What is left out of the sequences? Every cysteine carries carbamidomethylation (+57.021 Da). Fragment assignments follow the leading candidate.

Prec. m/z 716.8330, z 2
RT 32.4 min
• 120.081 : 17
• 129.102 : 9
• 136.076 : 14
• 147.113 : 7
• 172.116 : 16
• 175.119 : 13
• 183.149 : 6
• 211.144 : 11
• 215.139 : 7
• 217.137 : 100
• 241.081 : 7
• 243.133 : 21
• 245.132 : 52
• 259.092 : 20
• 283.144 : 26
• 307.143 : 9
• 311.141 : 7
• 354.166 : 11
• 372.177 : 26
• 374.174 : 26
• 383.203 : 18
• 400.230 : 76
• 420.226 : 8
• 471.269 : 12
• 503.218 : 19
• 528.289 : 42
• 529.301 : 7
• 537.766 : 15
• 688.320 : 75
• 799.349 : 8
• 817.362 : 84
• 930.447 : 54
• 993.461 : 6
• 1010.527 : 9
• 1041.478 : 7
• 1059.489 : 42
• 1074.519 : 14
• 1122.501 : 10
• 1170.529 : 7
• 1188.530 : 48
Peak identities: 175.119 = y1, 215.139 = int LE-CO, 217.137 = a2, 241.081 = int EE-H2O, 243.133 = int LE, 245.132 = b2, 259.092 = int EE, 354.166 = int LEE-H2O, 372.177 = int LEE, 374.174 = b3, 383.203 = y4-NH3, 400.230 = y4, 471.269 = y5, 503.218 = b4, 528.289 = y6, 688.320 = y7, 799.349 = y8-H2O, 817.362 = y8, 930.447 = y9, 1041.478 = y10-H2O, 1059.489 = y10, 1170.529 = y11-H2O, 1188.530 = y11
Proposed sequence: MLEELECGAPGAR
Posterior probability: 99%
Modifications: only the fixed ones | Chemical formula: C58H97N17O21S2 | Measured neutral mass: 1431.651 Da

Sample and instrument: The fragmentation method was HCD. The peptides are synthetic standards.